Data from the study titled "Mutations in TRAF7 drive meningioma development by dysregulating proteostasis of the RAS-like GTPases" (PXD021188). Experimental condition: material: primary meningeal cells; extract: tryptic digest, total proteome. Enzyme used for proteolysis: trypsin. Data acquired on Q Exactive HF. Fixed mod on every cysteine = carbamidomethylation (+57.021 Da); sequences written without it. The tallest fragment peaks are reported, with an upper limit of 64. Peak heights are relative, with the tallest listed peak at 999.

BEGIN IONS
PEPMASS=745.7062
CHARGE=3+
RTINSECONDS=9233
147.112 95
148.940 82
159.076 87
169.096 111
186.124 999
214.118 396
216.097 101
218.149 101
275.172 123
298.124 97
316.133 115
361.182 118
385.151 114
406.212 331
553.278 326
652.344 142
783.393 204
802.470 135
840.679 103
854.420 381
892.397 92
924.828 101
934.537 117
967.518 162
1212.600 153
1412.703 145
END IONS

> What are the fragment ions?
186.124: a2, 214.118: b2, 854.420: y8, 406.212: y4, 553.278: y5, 783.393: y7, 967.518: y9, 1212.600: y12, 1412.703: y14, 652.344: y6, 275.172: y3, 361.182: b3, 316.133: SPM internal, 218.149: y2, 147.112: y1, 892.397: b8-H2O, 159.076: SA internal

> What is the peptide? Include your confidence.
NVFFSPMSISSALAMVFMGAK, probability 0.99

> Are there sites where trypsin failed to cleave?
No site was missed.

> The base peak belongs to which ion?
Identity of m/z 186.124: a2 - the first 2 residues (NV), charge 1+, minus CO.

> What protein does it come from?
Serpin B8 (SERPINB8, P50452), residues 27 to 47.

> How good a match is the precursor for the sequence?
Since the calculated m/z is 745.7052, the error works out to +1.3 ppm.